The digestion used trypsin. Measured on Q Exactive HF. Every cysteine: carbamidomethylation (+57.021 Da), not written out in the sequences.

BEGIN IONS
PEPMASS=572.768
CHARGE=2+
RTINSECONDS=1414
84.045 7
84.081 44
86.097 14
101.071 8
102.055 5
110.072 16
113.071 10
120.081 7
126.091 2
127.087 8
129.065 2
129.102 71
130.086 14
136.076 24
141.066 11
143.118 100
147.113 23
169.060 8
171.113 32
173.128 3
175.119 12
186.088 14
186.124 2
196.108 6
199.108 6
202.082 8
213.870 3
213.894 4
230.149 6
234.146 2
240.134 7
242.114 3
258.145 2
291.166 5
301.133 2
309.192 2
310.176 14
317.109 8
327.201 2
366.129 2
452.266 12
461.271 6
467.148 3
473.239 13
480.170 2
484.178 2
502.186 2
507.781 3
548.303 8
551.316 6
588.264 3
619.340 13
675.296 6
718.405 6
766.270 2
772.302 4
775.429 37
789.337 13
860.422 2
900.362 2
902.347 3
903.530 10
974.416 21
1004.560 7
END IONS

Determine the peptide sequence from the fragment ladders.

For precursor m/z 572.768 and charge 2+: neutral mass 1143.521 Da.

For the y series, read from the C-terminus and start from water plus a proton (19.018):
y1 147.113: +128.095 = K
y2 310.176: +163.063 = Y
y3 473.239: +163.063 = Y
y4 588.264: +115.025 = D
y5 675.296: +87.032 = S
y6 789.337: +114.041 = N
y8 974.416: +185.079 = a gap (could be A + N, or G + Q, in either order)
Delta mass, final y ion to intact peptide (MH+): 170.11 = a gap (could be A + V, or G + L/I, in either order)

That gives [gap 170.11][gap 185.079]NSDYYK; these steps do not settle the rest.

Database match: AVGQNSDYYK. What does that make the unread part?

AV accounts for the 170.11 gap (calc. 170.106).
GQ accounts for the 185.079 gap (calc. 185.080).
Peptide mass: 1143.520 Da (calculated).

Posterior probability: 99%
Annotated peaks: y1 +K 147.11, y2 +Y 310.18, y3 +Y 473.24, y4 +D 588.26, y5 +S 675.30, y6 +N 789.34, y8 +GQ 974.42, b2 +AV 171.11, y1-H2O 129.10, y1-NH3 130.09, y6-NH3 772.30, y7-NH3 900.36, a2 143.12, int(NSD) 317.11, int(SDY) 366.13, int(NSDY) 480.17, imm Q-NH3 84.05, imm K-NH3 84.08, imm Q 101.07, imm Y 136.08